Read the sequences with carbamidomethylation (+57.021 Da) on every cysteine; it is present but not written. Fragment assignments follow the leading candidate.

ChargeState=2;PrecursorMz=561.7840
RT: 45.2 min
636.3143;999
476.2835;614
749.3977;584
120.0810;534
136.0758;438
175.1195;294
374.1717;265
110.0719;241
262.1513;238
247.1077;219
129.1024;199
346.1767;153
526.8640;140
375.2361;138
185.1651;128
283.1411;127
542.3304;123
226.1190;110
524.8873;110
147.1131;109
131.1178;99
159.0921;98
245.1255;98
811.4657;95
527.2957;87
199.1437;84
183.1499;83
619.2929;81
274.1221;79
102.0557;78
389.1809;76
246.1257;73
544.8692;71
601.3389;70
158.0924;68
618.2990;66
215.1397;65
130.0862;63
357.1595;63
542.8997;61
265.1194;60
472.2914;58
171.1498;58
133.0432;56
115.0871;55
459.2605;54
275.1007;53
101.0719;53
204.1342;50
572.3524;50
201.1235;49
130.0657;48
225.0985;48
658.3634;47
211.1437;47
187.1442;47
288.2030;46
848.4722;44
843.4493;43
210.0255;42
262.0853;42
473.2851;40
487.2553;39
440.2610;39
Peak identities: 636.3143 is y5, 476.2835 is y4, 749.3977 is y6, 136.0758 is imm(Y), 175.1195 is y1, 374.1717 is b3, 262.1513 is y2, 247.1077 is a2, 346.1767 is a3, 375.2361 is y3, 245.1255 is y2-NH3, 619.2929 is y5-NH3, 274.1221 is internal LC, 246.1257 is internal LC-CO, 158.0924 is y1-NH3, 618.2990 is y5-H2O, 215.1397 is internal TL, 133.0432 is imm(C(cam)), 459.2605 is y4-NH3, 275.1007 is b2, 101.0719 is imm(Q), 201.1235 is internal LS, 187.1442 is internal TL-CO, 848.4722 is y7, 262.0853 is internal CT, 487.2553 is b4
Putative peptide: [Gln->pyro-Glu]-QYVLCTLSR, probability 99%
Mods: cyclisation to pyroglutamate on the N-terminus | Formula: C49H79N13O15S | Bonds covered: 7 of 8 | Neutral mass: 1121.553 Da

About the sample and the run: In terms of species, the sample is from Homo sapiens. Sample conditions: material: ejaculated spermatozoa. enzyme=trypsin. Fragmentation was done with HCD.